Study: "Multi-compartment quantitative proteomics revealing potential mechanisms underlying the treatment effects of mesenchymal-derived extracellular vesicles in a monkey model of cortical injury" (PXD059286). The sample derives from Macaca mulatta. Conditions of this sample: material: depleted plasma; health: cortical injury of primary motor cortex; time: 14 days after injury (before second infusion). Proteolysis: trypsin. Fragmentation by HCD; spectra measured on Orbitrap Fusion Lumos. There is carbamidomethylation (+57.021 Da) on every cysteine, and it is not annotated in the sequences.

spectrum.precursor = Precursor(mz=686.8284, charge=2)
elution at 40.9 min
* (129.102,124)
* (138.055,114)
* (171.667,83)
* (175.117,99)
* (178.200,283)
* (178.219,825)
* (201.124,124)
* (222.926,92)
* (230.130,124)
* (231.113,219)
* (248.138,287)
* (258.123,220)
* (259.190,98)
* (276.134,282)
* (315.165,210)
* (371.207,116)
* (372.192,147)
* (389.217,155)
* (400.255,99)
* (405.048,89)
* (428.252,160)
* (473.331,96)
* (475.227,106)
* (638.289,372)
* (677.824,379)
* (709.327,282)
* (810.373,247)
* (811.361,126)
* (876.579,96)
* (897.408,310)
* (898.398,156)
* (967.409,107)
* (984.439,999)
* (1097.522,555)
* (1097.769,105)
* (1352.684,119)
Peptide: QFISSTAYNREG
How sure: near certain
Backbone bonds with an ion: 7 of 11; Order not shown by the fragments: Q1-F2, N9-G12
Annotation: 201.124 [int(IS)], 248.138 [a2], 258.123 [b2-H2O], 276.134 [b2], 371.207 [b3-H2O], 372.192 [b3-NH3], 389.217 [b3], 475.227 [y4], 638.289 [y5], 677.824 [precursor-H2O²⁺], 709.327 [y6], 810.373 [y7], 897.408 [y8], 967.409 [y9-NH3], 984.439 [y9], 1097.522 [y10]